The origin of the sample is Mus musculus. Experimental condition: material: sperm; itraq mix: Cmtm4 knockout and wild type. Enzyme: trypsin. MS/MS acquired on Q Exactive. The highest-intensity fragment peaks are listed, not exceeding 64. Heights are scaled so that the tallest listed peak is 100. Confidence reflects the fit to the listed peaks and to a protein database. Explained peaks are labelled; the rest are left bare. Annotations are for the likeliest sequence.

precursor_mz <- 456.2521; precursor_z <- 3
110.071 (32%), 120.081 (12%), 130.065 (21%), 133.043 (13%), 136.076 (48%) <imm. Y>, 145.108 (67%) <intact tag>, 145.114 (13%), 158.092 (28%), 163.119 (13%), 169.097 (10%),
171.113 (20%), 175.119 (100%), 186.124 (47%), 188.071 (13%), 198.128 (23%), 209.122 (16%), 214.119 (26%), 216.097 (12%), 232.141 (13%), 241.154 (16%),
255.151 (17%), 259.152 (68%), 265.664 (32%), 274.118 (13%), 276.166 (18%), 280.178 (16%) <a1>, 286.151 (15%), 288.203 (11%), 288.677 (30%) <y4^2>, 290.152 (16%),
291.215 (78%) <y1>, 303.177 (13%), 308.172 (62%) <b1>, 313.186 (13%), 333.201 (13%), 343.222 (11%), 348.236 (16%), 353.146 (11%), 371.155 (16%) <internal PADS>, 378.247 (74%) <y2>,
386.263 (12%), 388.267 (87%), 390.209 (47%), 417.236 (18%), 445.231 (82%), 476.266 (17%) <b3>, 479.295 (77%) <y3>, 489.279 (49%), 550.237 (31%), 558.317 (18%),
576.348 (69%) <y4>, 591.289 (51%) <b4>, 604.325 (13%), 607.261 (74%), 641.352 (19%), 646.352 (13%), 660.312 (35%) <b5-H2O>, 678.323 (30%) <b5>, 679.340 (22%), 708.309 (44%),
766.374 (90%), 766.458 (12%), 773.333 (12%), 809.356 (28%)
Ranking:
* (+144.10)-YPADSLPTSK(+144.10): confident
Elemental formula: C56[13C]6H99N13[15N]2O19
Precursor mass error: -2.8 ppm
Explained intensity: 33%
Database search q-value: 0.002
Organism: Mus musculus
Precursor neutral mass: 1365.734 Da
Order not fixed by the main ion series: P2-A3